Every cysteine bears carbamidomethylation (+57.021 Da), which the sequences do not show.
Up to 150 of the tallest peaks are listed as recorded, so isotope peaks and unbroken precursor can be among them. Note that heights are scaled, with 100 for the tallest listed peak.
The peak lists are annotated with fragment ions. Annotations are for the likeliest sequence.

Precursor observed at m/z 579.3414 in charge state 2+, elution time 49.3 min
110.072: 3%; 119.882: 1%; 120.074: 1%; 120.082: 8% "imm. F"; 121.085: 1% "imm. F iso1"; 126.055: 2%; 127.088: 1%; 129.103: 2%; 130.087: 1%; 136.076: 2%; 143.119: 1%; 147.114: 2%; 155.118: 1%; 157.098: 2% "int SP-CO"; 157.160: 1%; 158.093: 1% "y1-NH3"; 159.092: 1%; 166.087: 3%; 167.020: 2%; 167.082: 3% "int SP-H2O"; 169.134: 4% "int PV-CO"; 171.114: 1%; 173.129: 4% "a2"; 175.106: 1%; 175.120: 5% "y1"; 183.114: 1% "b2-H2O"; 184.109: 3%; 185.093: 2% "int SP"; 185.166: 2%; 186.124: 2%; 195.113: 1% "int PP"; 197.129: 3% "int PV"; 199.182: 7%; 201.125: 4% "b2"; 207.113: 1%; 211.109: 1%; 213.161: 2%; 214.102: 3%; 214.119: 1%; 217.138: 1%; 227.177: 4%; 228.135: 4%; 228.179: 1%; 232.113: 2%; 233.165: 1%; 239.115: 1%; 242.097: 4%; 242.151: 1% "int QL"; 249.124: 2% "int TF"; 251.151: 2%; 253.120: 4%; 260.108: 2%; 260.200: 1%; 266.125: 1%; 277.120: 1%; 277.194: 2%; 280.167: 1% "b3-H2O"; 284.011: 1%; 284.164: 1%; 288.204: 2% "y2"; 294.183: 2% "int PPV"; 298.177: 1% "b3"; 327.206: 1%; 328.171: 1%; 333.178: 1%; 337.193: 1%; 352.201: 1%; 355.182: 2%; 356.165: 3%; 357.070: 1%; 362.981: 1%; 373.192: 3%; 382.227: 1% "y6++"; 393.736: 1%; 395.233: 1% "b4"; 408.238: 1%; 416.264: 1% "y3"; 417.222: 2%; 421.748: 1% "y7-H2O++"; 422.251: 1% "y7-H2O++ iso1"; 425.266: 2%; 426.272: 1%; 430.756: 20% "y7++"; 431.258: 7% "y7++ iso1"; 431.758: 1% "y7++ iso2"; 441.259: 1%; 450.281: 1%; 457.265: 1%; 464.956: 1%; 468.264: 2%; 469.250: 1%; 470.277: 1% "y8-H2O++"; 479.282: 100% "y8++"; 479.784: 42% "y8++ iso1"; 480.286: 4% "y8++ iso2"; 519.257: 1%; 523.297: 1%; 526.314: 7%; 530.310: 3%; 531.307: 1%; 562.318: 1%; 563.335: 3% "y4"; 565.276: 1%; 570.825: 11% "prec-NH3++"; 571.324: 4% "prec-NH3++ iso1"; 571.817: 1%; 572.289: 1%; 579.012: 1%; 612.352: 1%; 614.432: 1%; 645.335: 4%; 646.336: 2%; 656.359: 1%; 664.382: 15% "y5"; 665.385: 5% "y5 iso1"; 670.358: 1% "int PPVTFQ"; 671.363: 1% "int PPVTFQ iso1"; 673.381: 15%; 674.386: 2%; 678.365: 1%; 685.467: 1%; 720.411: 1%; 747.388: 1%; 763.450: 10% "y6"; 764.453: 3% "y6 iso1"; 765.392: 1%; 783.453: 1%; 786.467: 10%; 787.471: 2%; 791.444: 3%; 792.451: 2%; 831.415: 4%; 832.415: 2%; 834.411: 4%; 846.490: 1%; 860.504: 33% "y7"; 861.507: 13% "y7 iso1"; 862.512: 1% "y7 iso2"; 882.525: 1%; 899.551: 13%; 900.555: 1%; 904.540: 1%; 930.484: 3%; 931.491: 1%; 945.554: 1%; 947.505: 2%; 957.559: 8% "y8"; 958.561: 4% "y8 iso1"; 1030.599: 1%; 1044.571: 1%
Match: LSPPVTFQLR (prob. 99%)
Modifications: none | Calculated monoisotopic mass: 1156.6604 Da | Error: +6.7 ppm | Backbone bonds with an ion: 8 of 9 | Species: Homo sapiens | Neutral mass: 1156.668 Da | Order taken from the database: L1-S2

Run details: The sample was taken from Homo sapiens. Fragmentation used: HCD.